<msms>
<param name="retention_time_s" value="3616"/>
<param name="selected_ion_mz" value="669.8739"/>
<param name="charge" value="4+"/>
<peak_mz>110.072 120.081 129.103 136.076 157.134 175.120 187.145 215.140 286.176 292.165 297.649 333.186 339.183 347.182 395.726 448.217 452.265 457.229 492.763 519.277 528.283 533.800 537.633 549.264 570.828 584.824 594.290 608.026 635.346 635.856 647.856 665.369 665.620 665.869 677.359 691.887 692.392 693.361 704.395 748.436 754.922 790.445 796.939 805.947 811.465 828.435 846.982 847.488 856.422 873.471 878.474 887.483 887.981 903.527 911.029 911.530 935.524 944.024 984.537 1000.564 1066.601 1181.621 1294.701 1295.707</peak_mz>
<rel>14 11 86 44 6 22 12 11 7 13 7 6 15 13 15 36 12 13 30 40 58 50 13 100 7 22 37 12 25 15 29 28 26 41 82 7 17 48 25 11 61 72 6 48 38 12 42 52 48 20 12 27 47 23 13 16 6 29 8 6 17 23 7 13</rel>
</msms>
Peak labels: y1 (175.120) | y4 (448.217) | y5 (549.264) | y6 (677.359) | y6^2+ (339.183) | y7 (790.445) | y7^2+ (395.726) | y8 (903.527) | y8^2+ (452.265) | y9 (1066.601) | y9^2+ (533.800) | y10 (1181.621) | y11 (1294.701) | y11^2+ (647.856) | y12^2+ (704.395) | y13^2+ (754.922) | y14^2+ (811.465) | y15^2+ (846.982) | y16^2+ (911.029) | b3 (457.229) | b4 (594.290) | b4^2+ (297.649) | b5 (693.361) | b5^2+ (347.182) | b6 (856.422) | b7^2+ (492.763) | b8^2+ (528.283) | b9^2+ (584.824) | b10^2+ (635.346) | b11^2+ (691.887) | b12^2+ (748.436) | b13^2+ (805.947) | b13^3+ (537.633) | b14^2+ (887.483) | b15^2+ (944.024) | b16^2+ (1000.564) | b8-H2O^2+ (519.277) | b13-H2O^2+ (796.939) | b14-H2O^2+ (878.474) | parent-H2O^4+ (665.369) | parent-NH3^4+ (665.620) | internal LT-CO (187.145) | internal LT (215.140) | internal ALT (286.176) | internal YK (292.165) | immonium H (110.072) | immonium Y (136.076) | parent-NH3^4+ iso1 (665.869) | y15^2+ iso1 (847.488) | b14^2+ iso1 (887.981) | y16^2+ iso1 (911.530)
Candidate: NWRHVYKALTLLDYLIKTGSER
Reliability: 50%
Alternatives: NWRHVYKALTLLDYLLKTGSER [50%]
These differ only by I and L, which have the same mass.

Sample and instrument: Sampled organism(s): Homo sapiens. Proteolytic enzyme: trypsin. How were the ions fragmented? By HCD.